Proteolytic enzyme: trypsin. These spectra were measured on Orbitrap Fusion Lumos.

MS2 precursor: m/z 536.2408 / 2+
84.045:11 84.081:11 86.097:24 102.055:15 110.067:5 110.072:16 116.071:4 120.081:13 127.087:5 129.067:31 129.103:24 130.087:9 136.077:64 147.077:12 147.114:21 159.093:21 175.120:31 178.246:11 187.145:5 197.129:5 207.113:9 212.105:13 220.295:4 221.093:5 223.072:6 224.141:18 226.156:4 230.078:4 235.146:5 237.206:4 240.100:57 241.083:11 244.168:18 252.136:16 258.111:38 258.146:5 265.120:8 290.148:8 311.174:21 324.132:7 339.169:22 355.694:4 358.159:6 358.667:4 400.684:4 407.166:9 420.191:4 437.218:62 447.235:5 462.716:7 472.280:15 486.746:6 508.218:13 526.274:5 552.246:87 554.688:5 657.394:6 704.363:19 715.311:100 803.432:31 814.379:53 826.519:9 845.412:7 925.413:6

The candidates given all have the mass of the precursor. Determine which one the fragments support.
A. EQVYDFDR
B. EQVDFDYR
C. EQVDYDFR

A, sequence EQVYDFDR.

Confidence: 99%
What each peak is: immonium E-H2O = 84.045, a1 = 102.055, immonium F = 120.081, immonium Y = 136.077, y1 = 175.120, b2-H2O = 240.100, b2-NH3 = 241.083, b2 = 258.111, y2 = 290.148, b3-H2O = 339.169, y5++ = 358.159, y3-NH3 = 420.191, y3 = 437.218, y7-H2O++ = 462.716, y4 = 552.246, y5 = 715.311, y6 = 814.379, y7-NH3 = 925.413